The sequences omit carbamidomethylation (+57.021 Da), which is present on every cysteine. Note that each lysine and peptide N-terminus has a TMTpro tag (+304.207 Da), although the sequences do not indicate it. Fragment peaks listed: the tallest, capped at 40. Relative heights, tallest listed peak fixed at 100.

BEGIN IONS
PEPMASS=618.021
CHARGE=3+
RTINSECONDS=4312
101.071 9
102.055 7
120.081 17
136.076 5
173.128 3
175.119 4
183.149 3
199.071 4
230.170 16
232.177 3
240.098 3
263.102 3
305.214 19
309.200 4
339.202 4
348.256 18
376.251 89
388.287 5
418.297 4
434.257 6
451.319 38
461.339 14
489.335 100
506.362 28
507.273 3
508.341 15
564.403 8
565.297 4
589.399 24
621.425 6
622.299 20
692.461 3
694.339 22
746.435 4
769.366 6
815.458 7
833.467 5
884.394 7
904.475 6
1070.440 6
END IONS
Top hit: EMEPLQQALGK (confidence 99%)
Modifications: only the fixed ones
Calculated monoisotopic mass: 1851.0421 Da
Backbone bonds with an ion: 8 of 10
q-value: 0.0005
Measured neutral mass: 1851.041 Da
Order taken from the database: P4-L5
Marked peaks: imm. Q 101.07 | imm. E 102.06 | whole tag 305.21 | b1 434.26 | y1 451.32 | y2 508.34 | b2 565.30 | y3 621.43 | y4 692.46 | b3 694.34 | b5 904.48

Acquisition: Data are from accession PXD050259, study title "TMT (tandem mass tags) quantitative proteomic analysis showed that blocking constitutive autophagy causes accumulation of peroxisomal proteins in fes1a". The sample was obtained from Arabidopsis thaliana. Recorded for this sample: material: seedlings; medium: MS solid medium. The peptides come from proteins digested with trypsin. Instrument: Q Exactive HF, HCD.